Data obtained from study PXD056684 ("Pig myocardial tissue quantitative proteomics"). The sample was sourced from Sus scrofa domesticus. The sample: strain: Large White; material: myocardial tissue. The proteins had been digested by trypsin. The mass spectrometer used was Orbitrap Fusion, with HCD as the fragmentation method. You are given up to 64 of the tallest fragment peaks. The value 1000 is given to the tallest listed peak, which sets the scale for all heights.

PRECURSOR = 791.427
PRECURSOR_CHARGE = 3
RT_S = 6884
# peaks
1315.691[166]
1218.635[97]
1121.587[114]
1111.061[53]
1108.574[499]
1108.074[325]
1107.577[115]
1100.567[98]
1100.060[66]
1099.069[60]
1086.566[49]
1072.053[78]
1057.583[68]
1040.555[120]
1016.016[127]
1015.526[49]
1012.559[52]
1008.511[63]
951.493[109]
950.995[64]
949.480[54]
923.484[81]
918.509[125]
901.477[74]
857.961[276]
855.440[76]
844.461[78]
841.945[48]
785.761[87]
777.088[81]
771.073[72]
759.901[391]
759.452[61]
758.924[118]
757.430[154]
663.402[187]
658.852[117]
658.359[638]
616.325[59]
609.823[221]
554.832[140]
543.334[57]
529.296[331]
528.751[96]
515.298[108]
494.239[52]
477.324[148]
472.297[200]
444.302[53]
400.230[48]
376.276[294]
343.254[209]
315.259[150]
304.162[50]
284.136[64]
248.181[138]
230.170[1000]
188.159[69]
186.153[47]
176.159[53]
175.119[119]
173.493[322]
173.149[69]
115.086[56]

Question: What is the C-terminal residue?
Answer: Lysine (K)

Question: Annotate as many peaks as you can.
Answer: 376.276 = y1 +K(+229.16), 477.324 = y2 +T, 663.402 = y3 +W, 923.484 = y5 +ME, 1121.587 = y7 +PT, 1218.635 = y8 +P, 609.823 = y8^2, 1315.691 = y9 +P, 857.961 = y13^2, 950.995 = y15^2 +AD, 343.254 = b1 +(+229.16)-L, 472.297 = b2 +E, 543.334 = b3 +A, 658.359 = b4 +D, 757.430 = b5 +V, 844.461 = b6 +S, 901.477 = b7 +G, 1057.583 = b8 +R, 529.296 = b8^2, 855.440 = b14^2, 1040.555 = b8-NH3, 315.259 = a1, 444.302 = a2, 400.230 = int VSGR, 230.170 = whole tag, 951.493 = y15^2 M+1

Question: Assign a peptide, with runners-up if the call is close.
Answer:
* (+229.16)-LEADVSGRPPPTMEWTK(+229.16) (0.99)

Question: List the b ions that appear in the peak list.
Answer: b1, b2, b3, b4, b5, b6, b7, b8 and b14.

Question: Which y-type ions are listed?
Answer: y1, y2, y3, y5, y7, y8, y9, y13 and y15.

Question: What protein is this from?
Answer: Titin (A0A480SN35), residues 16256 to 16272 (shared; other genes: 19).

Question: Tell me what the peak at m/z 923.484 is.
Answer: What appears at m/z 923.484 is y5, namely the last 5 residues (MEWTK), charge 1+.